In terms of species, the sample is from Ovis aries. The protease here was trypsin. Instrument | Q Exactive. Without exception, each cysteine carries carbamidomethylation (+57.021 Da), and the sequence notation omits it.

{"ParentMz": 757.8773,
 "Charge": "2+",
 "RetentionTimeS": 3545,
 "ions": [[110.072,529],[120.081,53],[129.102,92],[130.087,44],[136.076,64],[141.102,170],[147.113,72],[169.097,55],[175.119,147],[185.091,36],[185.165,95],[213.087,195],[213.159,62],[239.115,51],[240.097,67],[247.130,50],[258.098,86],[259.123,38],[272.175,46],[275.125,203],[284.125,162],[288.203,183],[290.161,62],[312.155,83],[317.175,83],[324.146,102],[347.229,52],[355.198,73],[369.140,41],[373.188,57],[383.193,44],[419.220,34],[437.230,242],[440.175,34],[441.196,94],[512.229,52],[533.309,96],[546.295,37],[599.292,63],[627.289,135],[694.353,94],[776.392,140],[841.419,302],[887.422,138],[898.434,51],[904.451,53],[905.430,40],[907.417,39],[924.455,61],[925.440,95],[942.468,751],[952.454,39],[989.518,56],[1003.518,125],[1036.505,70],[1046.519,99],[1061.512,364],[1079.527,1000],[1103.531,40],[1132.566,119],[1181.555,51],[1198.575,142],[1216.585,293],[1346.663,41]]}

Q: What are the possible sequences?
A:
#1 APDVEVQGADWSLK (99%)

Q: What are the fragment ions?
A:
y(1) 147.11
y(3) 347.23
y(4) 533.31
y(7) 776.39
y(8) 904.45
y(9) 1003.52
y(10) 1132.57
y(12) 1346.66
b(2) 169.10
b(3) 284.13
b(4) 383.19
b(5) 512.23
y(1)-H2O 129.10
y(1)-NH3 130.09
y(8)-NH3 887.42
a(2) 141.10
a(4) 355.20

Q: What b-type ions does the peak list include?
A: b2, b3, b4 and b5.

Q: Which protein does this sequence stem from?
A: PDZ domain-containing protein (JEQ12_011133, A0A835ZU67), residues 1158 to 1171; it is shared, with other genes numbering 1.

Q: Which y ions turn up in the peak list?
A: y1, y3, y4, y7, y8, y9, y10 and y12.